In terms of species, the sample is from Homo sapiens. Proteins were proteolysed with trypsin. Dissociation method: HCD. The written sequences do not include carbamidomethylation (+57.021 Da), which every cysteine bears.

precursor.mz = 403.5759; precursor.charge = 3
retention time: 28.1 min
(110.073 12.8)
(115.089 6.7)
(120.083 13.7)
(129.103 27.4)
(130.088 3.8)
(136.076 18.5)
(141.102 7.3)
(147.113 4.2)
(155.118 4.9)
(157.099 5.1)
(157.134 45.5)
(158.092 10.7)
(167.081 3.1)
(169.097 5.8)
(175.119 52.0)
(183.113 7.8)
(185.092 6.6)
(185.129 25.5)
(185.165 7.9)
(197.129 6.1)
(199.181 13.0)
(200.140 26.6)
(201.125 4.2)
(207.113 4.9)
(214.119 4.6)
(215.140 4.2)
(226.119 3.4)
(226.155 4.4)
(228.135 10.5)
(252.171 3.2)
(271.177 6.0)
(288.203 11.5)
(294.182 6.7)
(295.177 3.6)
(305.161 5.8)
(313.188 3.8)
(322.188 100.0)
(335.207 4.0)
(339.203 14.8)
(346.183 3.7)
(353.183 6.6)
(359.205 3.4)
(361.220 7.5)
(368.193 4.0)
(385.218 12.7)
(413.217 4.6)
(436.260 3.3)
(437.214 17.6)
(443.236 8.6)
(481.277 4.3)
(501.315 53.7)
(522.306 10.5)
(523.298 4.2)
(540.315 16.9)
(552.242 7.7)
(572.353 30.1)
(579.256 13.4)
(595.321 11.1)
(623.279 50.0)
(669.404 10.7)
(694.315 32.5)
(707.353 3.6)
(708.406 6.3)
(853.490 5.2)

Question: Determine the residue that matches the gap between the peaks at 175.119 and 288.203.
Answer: Here the gap is 113.084, a match for leucine or isoleucine (L/I) with its residue mass of 113.084.

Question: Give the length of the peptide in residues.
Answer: 11 residues long.

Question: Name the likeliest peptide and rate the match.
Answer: NLKPSPAVNLR, confident

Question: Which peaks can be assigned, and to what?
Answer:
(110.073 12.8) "?"
(115.089 6.7) "?"
(120.083 13.7) "?"
(129.103 27.4) "?"
(130.088 3.8) "?"
(136.076 18.5) "?"
(141.102 7.3) "?"
(147.113 4.2) "?"
(155.118 4.9) "?"
(157.099 5.1) "?"
(157.134 45.5) "?"
(158.092 10.7) "y1-NH3"
(167.081 3.1) "?"
(169.097 5.8) "?"
(175.119 52.0) "y1"
(183.113 7.8) "?"
(185.092 6.6) "?"
(185.129 25.5) "?"
(185.165 7.9) "?"
(197.129 6.1) "?"
(199.181 13.0) "?"
(200.140 26.6) "a2"
(201.125 4.2) "?"
(207.113 4.9) "?"
(214.119 4.6) "?"
(215.140 4.2) "?"
(226.119 3.4) "?"
(226.155 4.4) "?"
(228.135 10.5) "b2"
(252.171 3.2) "?"
(271.177 6.0) "y2-NH3"
(288.203 11.5) "y2"
(294.182 6.7) "?"
(295.177 3.6) "internal-KPS-H2O"
(305.161 5.8) "?"
(313.188 3.8) "internal-KPS"
(322.188 100.0) "?"
(335.207 4.0) "y6²⁺"
(339.203 14.8) "b3-NH3"
(346.183 3.7) "?"
(353.183 6.6) "internal-PSPA"
(359.205 3.4) "?"
(361.220 7.5) "?"
(368.193 4.0) "?"
(385.218 12.7) "y3-NH3"
(413.217 4.6) "?"
(436.260 3.3) "b4-NH3"
(437.214 17.6) "?"
(443.236 8.6) "?"
(481.277 4.3) "?"
(501.315 53.7) "y4"
(522.306 10.5) "b5-H2O"
(523.298 4.2) "?"
(540.315 16.9) "b5"
(552.242 7.7) "?"
(572.353 30.1) "y5"
(579.256 13.4) "?"
(595.321 11.1) "?"
(623.279 50.0) "?"
(669.404 10.7) "y6"
(694.315 32.5) "?"
(707.353 3.6) "?"
(708.406 6.3) "b7"
(853.490 5.2) "y8"

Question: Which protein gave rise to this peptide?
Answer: SCL-interrupting locus protein (STIL, Q15468), residues 1221 to 1231.

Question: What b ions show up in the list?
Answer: b2, b5 and b7.

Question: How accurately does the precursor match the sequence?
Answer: The theoretical m/z is 403.5752, which gives an error of +1.8 ppm.

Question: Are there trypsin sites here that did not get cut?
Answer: No missed cleavages.